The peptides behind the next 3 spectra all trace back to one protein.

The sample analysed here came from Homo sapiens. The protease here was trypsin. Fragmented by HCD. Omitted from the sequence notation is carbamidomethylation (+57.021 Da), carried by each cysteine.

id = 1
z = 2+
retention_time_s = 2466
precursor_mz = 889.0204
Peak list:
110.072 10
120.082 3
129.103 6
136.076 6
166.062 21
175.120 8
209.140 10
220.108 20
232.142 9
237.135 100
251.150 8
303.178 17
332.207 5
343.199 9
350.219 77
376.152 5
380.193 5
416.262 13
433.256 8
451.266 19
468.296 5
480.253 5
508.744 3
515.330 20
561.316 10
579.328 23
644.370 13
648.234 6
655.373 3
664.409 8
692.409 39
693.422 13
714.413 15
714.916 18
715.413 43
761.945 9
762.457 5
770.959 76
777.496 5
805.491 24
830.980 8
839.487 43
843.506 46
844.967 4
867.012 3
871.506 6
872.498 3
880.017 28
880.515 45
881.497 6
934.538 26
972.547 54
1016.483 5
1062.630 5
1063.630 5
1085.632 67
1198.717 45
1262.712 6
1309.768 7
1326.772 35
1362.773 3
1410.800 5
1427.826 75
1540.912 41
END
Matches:
1. VHLTQLLEKAEVIAGR, firm
Peaks accounted for:
110.072 imm(H)
175.120 y1
209.140 a2
232.142 y2
237.135 b2
251.150 internal HL
303.178 y3
332.207 b3-H2O
343.199 internal LTQ
350.219 b3
416.262 y4
433.256 b4-H2O
451.266 b4
515.330 y5
561.316 b5-H2O
579.328 b5
644.370 y6
655.373 y12-NH3^2+
692.409 b6
714.413 y13^2+
714.916 y13^2+ isotope
715.413 y7
761.945 y14-H2O^2+
770.959 y14^2+
777.496 a7
805.491 b7
830.980 y15-NH3^2+
839.487 y15^2+
843.506 y8
880.017 parent-H2O^2+
880.515 parent-NH3^2+
934.538 b8
972.547 y9
1062.630 b9
1063.630 b9 isotope
1085.632 y10
1198.717 y11
1262.712 b11
1326.772 y12
1410.800 y13-NH3
1427.826 y13
1540.912 y14

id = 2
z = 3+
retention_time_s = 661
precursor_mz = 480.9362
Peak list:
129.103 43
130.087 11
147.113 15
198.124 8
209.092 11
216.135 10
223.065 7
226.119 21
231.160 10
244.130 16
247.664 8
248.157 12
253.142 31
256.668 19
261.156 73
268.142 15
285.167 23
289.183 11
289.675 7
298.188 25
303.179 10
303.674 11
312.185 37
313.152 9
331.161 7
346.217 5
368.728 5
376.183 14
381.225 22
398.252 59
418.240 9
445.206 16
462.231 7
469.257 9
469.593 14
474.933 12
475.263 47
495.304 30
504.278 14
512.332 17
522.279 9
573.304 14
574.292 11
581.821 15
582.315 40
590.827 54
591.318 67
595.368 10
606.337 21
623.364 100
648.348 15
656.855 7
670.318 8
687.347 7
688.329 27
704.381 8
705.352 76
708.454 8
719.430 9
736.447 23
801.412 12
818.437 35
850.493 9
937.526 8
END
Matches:
1. QRLPQLNSKDNK, firm
Peaks accounted for:
129.103 y1-H2O
130.087 y1-NH3
147.113 y1
198.124 internal PQ-CO
216.135 internal SK
226.119 internal PQ
244.130 y2-NH3
248.157 b4^2+
261.156 y2
268.142 b2-NH3
285.167 b2
303.179 b5-H2O^2+
303.674 b5-NH3^2+
312.185 b5^2+
313.152 internal SKD-H2O
331.161 internal SKD
368.728 b6^2+
376.183 y3
381.225 b3-NH3
398.252 b3
445.206 internal NSKD
474.933 parent-H2O^3+
475.263 parent-NH3^3+
495.304 b4
504.278 y4
522.279 y9^2+
573.304 y5-H2O
581.821 b10-H2O^2+
582.315 b10-NH3^2+
590.827 b10^2+
595.368 a5
606.337 b5-NH3
623.364 b5
687.347 y6-H2O
688.329 y6-NH3
705.352 y6
708.454 a6
736.447 b6
801.412 y7-NH3
818.437 y7
850.493 b7
937.526 b8

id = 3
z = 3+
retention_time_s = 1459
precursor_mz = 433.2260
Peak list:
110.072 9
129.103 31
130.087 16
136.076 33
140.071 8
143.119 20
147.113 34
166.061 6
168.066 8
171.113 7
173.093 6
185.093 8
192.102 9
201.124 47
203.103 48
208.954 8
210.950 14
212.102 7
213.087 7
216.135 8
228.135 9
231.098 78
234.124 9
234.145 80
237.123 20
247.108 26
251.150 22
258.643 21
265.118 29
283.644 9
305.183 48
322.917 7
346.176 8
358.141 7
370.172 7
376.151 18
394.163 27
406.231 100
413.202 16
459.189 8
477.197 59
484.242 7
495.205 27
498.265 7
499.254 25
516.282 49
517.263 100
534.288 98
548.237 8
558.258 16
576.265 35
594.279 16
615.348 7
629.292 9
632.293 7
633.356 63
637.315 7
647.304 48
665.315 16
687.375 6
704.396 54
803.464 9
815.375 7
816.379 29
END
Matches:
1. TEYTVAVQTASK, firm
Peaks accounted for:
129.103 y1-H2O
130.087 y1-NH3
136.076 imm(Y)
143.119 internal VA-CO
147.113 y1
171.113 internal VA
173.093 internal TA
201.124 internal TV
203.103 a2
213.087 b2-H2O
216.135 y2-H2O
228.135 internal VQ
231.098 b2
234.145 y2
237.123 internal YT-CO
247.108 internal YT-H2O
258.643 y5-H2O^2+
265.118 internal YT
305.183 y3
376.151 b3-H2O
394.163 b3
406.231 y4
477.197 b4-H2O
495.205 b4
516.282 y5-H2O
517.263 y5-NH3
534.288 y5
576.265 b5-H2O
594.279 b5
615.348 y6-H2O
633.356 y6
647.304 b6-H2O
665.315 b6
687.375 y7-NH3
704.396 y7
803.464 y8

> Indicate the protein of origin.
Phytanoyl-CoA hydroxylase-interacting protein-like (PHYHIPL, Q96FC7).

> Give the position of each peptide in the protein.
TEYTVAVQTASK (128-139), VHLTQLLEKAEVIAGR (164-179), QRLPQLNSKDNK (298-309).

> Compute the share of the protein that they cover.
The peptides cover 40 of the 376 residues, i.e. 11%.